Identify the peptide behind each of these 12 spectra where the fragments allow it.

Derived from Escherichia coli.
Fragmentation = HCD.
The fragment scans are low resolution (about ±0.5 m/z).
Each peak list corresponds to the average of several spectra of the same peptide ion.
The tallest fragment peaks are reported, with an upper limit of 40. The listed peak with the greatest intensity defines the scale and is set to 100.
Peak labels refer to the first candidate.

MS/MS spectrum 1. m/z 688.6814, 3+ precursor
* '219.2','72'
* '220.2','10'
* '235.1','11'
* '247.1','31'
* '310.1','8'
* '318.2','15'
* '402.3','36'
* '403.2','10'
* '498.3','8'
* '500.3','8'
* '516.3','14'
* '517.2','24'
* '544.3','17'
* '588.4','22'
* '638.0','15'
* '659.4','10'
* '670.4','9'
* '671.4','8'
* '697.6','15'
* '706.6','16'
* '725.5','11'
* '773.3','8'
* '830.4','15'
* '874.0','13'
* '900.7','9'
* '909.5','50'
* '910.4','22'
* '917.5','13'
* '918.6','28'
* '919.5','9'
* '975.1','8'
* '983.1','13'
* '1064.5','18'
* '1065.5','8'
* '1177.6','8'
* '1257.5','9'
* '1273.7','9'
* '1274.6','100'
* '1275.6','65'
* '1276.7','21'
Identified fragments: a2+ 219.2; b2+ 247.1; b3+ 318.2; y3+ 402.3; y3+ isotope 403.2; y4-NH3+ 500.3; y4+ 517.2; y5+ 588.4; y12++ 638.0; y6+ 659.4; y13-H2O++ 697.6; y13++ 706.6; y7+ 773.3; y8+ 830.4; y16++ 874.0; y17-H2O++ 900.7; y17++ 909.5; y9+ 917.5; y18++ 983.1; y10+ 1064.5; y10+ isotope 1065.5; y11+ 1177.6; y12+ 1274.6; y12+ isotope 1275.6
Peptide call: VFAYATHPIFSGNAAN[+0.9840]NLR [60%]; or VFAYATHPIFSGNAANN[+0.9840]LR [40%]
The peaks do not settle the modification site.

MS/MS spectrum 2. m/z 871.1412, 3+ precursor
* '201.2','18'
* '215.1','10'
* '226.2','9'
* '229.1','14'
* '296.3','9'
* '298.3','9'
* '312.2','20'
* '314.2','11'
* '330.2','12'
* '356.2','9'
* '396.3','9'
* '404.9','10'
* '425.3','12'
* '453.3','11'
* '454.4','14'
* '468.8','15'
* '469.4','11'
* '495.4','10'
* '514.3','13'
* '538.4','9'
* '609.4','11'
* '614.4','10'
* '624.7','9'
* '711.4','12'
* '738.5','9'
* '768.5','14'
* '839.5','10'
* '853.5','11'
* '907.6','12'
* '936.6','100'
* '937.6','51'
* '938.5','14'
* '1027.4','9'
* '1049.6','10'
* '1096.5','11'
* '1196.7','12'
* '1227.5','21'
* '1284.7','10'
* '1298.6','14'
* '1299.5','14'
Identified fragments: b8++ 330.2; b5-H2O+ or y6++ 356.2; y9++ 468.8; y5+ 614.4; y6+ 711.4; y7+ 768.5; y8+ 839.5; y9+ 936.6; y9+ isotope 937.6; b12-H2O+ or y20++ 1027.4; y10+ 1049.6; y11+ 1196.7; b14-H2O+ 1227.5; b15-H2O+ 1284.7
Peptide call: SN[+0.9840]GGGALTEAVSLSGLFIPAGPIVQVR [90%]
Formula: C116H191N31O37
Share of listed intensity explained: 49%
Bonds covered: 8 of 26

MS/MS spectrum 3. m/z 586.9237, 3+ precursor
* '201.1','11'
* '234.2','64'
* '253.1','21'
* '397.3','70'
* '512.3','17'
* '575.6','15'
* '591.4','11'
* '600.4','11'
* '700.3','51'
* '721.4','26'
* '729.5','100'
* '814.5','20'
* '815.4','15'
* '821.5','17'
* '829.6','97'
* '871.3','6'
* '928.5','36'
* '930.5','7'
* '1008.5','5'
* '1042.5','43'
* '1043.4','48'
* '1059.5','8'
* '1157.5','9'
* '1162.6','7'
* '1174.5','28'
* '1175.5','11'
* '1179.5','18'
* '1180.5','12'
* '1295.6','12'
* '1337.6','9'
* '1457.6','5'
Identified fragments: y2+ 234.2; y3+ 397.3; y4+ 512.3; y6+ 700.3; y12++ 729.5; y7+ 814.5; y14++ 829.6; y8+ 928.5; y9+ 1042.5; b9+ 1059.5; y10-NH3+ 1162.6; y10+ 1179.5; y10+ isotope 1180.5; y12+ 1457.6
Peptide call: TSLYDHNNNTSDYSK [99%]
Formula: C73H107N21O30
Share of listed intensity explained: 68%
Bonds covered: 10 of 14

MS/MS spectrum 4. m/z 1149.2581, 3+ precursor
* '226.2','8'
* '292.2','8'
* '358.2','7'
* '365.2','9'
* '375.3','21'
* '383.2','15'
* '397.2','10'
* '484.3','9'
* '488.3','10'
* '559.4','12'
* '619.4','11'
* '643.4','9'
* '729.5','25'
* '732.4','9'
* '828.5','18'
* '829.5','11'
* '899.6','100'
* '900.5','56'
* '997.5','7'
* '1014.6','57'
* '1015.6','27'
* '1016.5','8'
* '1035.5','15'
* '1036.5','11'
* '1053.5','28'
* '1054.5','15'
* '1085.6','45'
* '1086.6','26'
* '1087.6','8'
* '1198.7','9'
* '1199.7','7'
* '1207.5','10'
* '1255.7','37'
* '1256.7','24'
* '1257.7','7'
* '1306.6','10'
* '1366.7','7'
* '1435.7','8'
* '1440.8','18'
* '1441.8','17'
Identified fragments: y3-NH3+ 358.2; a4+ or y7++ 365.2; y3+ 375.3; y4+ 488.3; y5+ 559.4; b6+ 619.4; y7+ 729.5; b7+ 732.4; y8+ 828.5; y8+ isotope 829.5; y9+ 899.6; y9+ isotope 900.5; y10+ 1014.6; y10+ isotope 1015.6; b10-H2O+ 1035.5; b10-H2O+ isotope 1036.5; b10+ 1053.5; b10+ isotope 1054.5; y11+ 1085.6; y11+ isotope 1086.6; y12+ 1198.7; y12+ isotope 1199.7; b12+ 1207.5; y13+ 1255.7; y13+ isotope 1256.7; b13+ 1306.6; y14-NH3+ 1366.7; b14+ 1435.7; y15+ 1440.8; y15+ isotope 1441.8
Peptide call: TPGHPEIGYTPGVETTTGPLGQGLAN[+0.9840]AVGLAIAER [99%]
Formula: C151H241N41O51
Share of listed intensity explained: 88%
Bonds covered: 17 of 34

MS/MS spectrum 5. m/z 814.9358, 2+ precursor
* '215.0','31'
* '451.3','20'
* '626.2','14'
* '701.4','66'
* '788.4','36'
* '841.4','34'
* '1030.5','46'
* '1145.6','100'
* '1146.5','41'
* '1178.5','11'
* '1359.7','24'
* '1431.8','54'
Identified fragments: y3+ 451.3; y5+ 701.4; y8+ 1030.5; y9+ 1145.6; y9+ isotope 1146.5; b11+ 1178.5; y11+ 1359.7
Peptide call: VVADVDTLDHLYLR [90%]
Formula: C73H117N19O23
Share of listed intensity explained: 65%
Bonds covered: 5 of 13

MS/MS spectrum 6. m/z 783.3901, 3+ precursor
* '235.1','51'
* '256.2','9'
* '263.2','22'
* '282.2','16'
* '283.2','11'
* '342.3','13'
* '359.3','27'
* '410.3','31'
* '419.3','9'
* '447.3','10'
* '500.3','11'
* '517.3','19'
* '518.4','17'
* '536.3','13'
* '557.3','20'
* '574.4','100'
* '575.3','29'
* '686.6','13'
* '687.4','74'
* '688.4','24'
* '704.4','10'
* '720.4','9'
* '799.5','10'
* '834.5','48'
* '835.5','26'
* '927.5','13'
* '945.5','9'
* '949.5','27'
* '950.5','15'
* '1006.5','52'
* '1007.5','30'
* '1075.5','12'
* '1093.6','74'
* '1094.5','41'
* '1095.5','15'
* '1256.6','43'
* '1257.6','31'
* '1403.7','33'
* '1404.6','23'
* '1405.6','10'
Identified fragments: a2+ 235.1; b2+ 263.2; y3-NH3+ 342.3; y3+ 359.3; b4-H2O+ 447.3; y5-NH3+ 500.3; y5+ 517.3; b5+ 536.3; y6-NH3+ 557.3; y6+ 574.4; y6+ isotope 575.3; y7+ 687.4; y7+ isotope 688.4; b7+ 704.4; b8-H2O+ 799.5; y8+ 834.5; y8+ isotope 835.5; b9-H2O+ 927.5; b9+ 945.5; y9+ 949.5; y9+ isotope 950.5; y10+ 1006.5; y10+ isotope 1007.5; b10-NH3+ or y11-H2O+ 1075.5; y11+ 1093.6; y11+ isotope 1094.5; y12+ 1256.6; y12+ isotope 1257.6; y13+ 1403.7; y13+ isotope 1404.6
Peptide call: VYTTAPALQFYSGN[+0.9840]FLGGTPSR [99%]
Formula: C108H158N26O33
Share of listed intensity explained: 87%
Bonds covered: 13 of 21

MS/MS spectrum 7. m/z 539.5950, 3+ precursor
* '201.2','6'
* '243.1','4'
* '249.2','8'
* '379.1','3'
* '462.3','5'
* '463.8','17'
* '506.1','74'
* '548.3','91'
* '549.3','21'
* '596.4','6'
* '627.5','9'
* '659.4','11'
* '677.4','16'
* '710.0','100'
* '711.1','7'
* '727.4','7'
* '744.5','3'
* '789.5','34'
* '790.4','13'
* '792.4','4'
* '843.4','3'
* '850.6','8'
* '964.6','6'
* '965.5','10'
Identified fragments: b8-H2O++ 462.3; y7++ 463.8; y12+++ 506.1; y4+ 548.3; y4+ isotope 549.3; y10-H2O++ 627.5; y5-NH3+ 659.4; y11++ 710.0; y6+ 789.5; y6+ isotope 790.4
Peptide call: TPFTDEHLQPFER [90%]
Formula: C73H105N19O23
Share of listed intensity explained: 80%
Bonds covered: 5 of 12

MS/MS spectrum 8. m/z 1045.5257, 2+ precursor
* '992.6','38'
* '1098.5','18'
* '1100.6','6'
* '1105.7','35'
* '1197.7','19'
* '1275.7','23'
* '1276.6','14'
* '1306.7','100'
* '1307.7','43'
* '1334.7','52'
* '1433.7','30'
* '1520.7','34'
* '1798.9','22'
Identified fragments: y10+ 992.6; b9+ 1098.5; y11+ 1105.7; b10+ 1197.7; y13+ 1334.7; y14+ 1433.7; y15+ 1520.7; y17+ 1798.9
Peptide call: YKDYSVNDLVASSFPVSAK [90%]
Formula: C95H144N22O31
Share of listed intensity explained: 57%
Bonds covered: 7 of 18

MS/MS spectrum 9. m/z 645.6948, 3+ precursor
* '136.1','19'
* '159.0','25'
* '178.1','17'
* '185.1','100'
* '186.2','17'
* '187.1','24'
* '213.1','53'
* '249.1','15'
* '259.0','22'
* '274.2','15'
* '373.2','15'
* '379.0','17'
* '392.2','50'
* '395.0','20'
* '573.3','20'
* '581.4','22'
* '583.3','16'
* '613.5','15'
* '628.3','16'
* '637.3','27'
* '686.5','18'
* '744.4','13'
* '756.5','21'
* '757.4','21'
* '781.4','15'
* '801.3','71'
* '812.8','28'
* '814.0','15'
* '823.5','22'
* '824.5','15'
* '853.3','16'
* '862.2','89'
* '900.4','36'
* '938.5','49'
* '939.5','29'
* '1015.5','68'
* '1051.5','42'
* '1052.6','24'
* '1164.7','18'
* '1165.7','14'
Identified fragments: W immonium 159.0; a2+ 185.1; y3++ 187.1; b2+ 213.1; y3+ 373.2; y10++ 583.3; y6+ 686.5; y14++ 812.8; y7+ 823.5; y7+ isotope 824.5; y15++ 862.2; y8+ 938.5; y8+ isotope 939.5; y9+ 1051.5; y9+ isotope 1052.6; y10+ 1164.7; y10+ isotope 1165.7
Peptide call: VIVSGEWLLN[+0.9840]HQGQLIK [99%]
Formula: C89H143N23O25
Share of listed intensity explained: 51%
Bonds covered: 8 of 16

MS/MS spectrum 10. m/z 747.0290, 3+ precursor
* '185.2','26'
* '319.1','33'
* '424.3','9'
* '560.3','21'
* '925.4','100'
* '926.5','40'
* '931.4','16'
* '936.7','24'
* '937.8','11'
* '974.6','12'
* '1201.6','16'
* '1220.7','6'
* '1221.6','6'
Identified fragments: a2+ 185.2; y3+ 319.1; b5-H2O+ 424.3; y6+ 560.3; y9+ 925.4; y9+ isotope 926.5; b10+ 931.4; b13+ 1201.6; y12-NH3+ 1220.7; y12-NH3+ isotope 1221.6
Peptide call: VIGTATSEN[+0.9840]GAQAISDYLGAN[+0.9840]GK [60%]; or something else [40%]

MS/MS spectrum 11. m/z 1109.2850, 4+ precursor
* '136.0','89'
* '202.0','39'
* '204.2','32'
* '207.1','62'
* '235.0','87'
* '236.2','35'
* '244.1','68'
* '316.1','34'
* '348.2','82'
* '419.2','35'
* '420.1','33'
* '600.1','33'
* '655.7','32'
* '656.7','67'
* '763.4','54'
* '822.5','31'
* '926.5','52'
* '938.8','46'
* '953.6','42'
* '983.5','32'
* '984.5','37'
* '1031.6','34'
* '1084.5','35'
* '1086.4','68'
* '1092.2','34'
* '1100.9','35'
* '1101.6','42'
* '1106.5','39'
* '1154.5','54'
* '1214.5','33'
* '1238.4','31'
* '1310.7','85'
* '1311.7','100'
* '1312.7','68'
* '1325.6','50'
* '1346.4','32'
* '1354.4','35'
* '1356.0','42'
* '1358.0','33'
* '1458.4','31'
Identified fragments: Y immonium 136.0; a2+ 207.1; b2+ 235.0; y2+ 244.1; b3+ 348.2; b4+ 419.2; y6+ 763.4; y7+ 926.5; y8+ 983.5; y9+ 1084.5; y11+ 1310.7
Peptide call: YAIAPAFTWRPDDKTNFTFLSYFQNEPETGYYGWLPK [90%]
Formula: C213H289N47O58
Share of listed intensity explained: 36%
Bonds covered: 9 of 36

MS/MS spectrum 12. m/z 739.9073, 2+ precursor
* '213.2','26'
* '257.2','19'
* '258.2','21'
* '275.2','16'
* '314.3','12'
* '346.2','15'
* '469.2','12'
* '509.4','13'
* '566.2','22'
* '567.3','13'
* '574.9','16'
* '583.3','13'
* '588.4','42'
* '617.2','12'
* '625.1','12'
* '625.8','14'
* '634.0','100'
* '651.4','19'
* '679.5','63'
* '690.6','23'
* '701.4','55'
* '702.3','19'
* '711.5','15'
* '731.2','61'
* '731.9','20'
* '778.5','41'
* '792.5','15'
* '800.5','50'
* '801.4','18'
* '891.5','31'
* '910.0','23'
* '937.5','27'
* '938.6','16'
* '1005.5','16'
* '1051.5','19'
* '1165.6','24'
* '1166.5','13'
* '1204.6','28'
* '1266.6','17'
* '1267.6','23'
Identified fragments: b2+ 213.2; y2-H2O+ 257.2; y2-NH3+ 258.2; y2+ 275.2; b3+ 314.3; y3+ 346.2; y8++ 469.2; y10++ 583.3; y5+ 588.4; y11++ 634.0; a6+ 651.4; b6+ 679.5; y12++ 690.6; y6+ 701.4; y6+ isotope 702.3; p-H2O++ 731.2; b7+ 778.5; y7+ 800.5; y7+ isotope 801.4; b8+ 891.5; y8+ 937.5; y8+ isotope 938.6; b9+ 1005.5; y9+ 1051.5; y10+ 1165.6; y10+ isotope 1166.5; b11+ 1204.6; y11+ 1266.6
Peptide call: VLTNNHVINQAQK [99%]
Formula: C63H107N21O20
Share of listed intensity explained: 80%
Bonds covered: 11 of 12